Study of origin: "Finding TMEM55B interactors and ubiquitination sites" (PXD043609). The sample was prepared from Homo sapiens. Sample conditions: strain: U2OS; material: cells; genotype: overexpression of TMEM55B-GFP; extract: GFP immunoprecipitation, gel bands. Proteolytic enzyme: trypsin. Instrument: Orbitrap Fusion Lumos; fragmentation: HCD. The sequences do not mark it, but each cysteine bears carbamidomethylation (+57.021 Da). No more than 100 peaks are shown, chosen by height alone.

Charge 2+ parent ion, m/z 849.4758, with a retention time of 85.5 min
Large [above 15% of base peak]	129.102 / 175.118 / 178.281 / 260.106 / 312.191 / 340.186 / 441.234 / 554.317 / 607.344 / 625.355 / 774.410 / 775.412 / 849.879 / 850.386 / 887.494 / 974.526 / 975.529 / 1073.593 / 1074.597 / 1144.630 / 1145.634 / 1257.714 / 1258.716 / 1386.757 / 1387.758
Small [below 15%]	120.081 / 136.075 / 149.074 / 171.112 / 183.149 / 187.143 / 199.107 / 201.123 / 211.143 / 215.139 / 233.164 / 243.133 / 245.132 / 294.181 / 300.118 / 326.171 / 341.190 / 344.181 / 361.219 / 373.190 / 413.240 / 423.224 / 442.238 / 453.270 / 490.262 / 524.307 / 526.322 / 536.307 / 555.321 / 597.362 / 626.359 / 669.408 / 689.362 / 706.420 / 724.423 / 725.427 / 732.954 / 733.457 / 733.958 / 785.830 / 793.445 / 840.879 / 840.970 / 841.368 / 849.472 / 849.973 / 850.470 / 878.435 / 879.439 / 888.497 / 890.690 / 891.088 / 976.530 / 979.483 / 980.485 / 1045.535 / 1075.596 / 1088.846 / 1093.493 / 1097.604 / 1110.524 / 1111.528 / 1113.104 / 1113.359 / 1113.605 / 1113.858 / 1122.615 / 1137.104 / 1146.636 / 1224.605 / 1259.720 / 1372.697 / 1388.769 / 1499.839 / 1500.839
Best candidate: TPLELAVSLGNLESVR (0.99)
Molecular formula: C74H128N20O25
Mass error: +0.6 ppm
Backbone bonds with an ion: 11 of 15
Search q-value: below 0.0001
Ion assignments:
* 171.112 = a2
* 175.118 = y1
* 183.149 = int PL-CO
* 199.107 = b2
* 201.123 = int SL
* 211.143 = int PL
* 215.139 = int LE-CO
* 243.133 = int LE
* 294.181 = b3-H2O
* 312.191 = b3
* 340.186 = int PLE
* 341.190 = int PLE isotope
* 361.219 = y3
* 413.240 = a4
* 423.224 = b4-H2O
* 441.234 = b4
* 442.238 = b4 isotope
* 453.270 = int PLEL
* 490.262 = y4
* 524.307 = int PLELA
* 526.322 = a5
* 536.307 = b5-H2O
* 554.317 = b5
* 555.321 = b5 isotope
* 597.362 = a6
* 607.344 = b6-H2O
* 625.355 = b6
* 626.359 = b6 isotope
* 724.423 = b7
* 725.427 = b7 isotope
* 774.410 = y7
* 775.412 = y7 isotope
* 793.445 = b8-H2O
* 849.472 = precursor++
* 849.973 = precursor++ isotope
* 850.470 = precursor++ 2nd isotope
* 887.494 = y8
* 888.497 = y8 isotope
* 974.526 = y9
* 975.529 = y9 isotope
* 976.530 = y9 2nd isotope
* 1073.593 = y10
* 1074.597 = y10 isotope
* 1075.596 = y10 2nd isotope
* 1144.630 = y11
* 1145.634 = y11 isotope
* 1146.636 = y11 2nd isotope
* 1257.714 = y12
* 1258.716 = y12 isotope
* 1259.720 = y12 2nd isotope
* 1386.757 = y13
* 1387.758 = y13 isotope
* 1388.769 = y13 2nd isotope
* 1499.839 = y14
* 1500.839 = y14 isotope